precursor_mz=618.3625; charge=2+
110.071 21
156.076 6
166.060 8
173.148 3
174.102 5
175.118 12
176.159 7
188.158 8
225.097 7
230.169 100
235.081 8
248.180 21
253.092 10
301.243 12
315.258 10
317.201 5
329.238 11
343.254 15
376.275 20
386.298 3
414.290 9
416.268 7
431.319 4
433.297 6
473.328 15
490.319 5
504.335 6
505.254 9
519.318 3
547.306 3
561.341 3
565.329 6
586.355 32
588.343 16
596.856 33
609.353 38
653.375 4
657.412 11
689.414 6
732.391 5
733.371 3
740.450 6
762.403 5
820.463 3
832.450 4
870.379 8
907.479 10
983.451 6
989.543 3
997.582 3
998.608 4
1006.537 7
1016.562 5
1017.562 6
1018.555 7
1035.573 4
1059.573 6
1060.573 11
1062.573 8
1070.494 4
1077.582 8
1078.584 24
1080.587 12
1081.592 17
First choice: (tmt)-VSMANAGK(tmt) (70%)
Observed mass: 1234.710 Da
Marked peaks:
230.17 → whole tag
301.24 → a1
329.24 → b1
376.28 → y1
416.27 → b2
433.30 → y2
504.34 → y3
519.32 → a3
547.31 → b3
609.35 → precursor-18^2
689.41 → y5
732.39 → b5
820.46 → y6
907.48 → y7

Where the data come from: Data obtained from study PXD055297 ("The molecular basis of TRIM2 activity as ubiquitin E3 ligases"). The study covers Homo sapiens and Mus musculus. Protease: trypsin. Method used for fragmentation: HCD.